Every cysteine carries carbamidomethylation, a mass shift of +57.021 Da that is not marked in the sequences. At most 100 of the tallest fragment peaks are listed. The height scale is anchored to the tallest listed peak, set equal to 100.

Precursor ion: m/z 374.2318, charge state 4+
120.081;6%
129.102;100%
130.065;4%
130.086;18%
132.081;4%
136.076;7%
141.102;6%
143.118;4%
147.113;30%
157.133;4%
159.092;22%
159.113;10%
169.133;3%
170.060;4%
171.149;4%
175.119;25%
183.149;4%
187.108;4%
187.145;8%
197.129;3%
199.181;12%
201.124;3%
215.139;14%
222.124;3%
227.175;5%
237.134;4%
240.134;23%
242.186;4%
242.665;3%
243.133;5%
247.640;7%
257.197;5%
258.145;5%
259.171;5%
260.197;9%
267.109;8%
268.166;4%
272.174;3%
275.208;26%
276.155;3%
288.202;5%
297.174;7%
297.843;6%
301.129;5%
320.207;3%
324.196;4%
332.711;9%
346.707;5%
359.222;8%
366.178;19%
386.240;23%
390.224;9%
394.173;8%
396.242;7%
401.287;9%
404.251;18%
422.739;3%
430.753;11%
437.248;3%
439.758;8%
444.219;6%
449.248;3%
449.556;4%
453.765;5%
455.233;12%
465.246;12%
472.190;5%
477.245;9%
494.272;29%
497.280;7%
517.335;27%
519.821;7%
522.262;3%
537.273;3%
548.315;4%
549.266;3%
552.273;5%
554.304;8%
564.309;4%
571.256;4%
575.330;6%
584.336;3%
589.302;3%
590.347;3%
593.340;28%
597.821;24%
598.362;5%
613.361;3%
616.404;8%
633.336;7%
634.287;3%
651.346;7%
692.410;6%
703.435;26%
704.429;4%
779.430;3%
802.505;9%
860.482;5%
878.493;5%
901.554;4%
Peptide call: VKVEHVVSVLEKK (99%)
Mods: none; Calculated mass: 1492.8977 Da; Precursor error: +0.3 ppm; Intensity explained: 49%; Bonds covered: 10 of 12; Organism: Homo sapiens; Neutral mass: 1492.898 Da
Interpreted peaks:
ion	m/z
y1-18	129.102
y1-17	130.086
y1	147.113
y2-18	257.197
y4^2	259.171
y2	275.208
b5^2	297.174
b6^2	346.707
int(VEH)	366.178
y3-18	386.240
b7^2	396.242
y3	404.251
b8-18^2	430.753
b8^2	439.758
int(VEHV)	465.246
int(KVEH)	494.272
y4	517.335
y9^2	519.821
b5-18	575.330
y10^2	584.336
b5	593.340
y5	616.404
b6	692.410
y6	703.435
y7	802.505

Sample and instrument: Sampled organism(s): Homo sapiens. The sample: clinical group: histologically normal; time: fetal; material: liver; extract: basic reversed-phase peptide fractionation; method: basic reversed-phase fractionation, LTQ Orbitrap Elite; fraction: 30. Protein cleavage by trypsin. Fragmentation was carried out by HCD.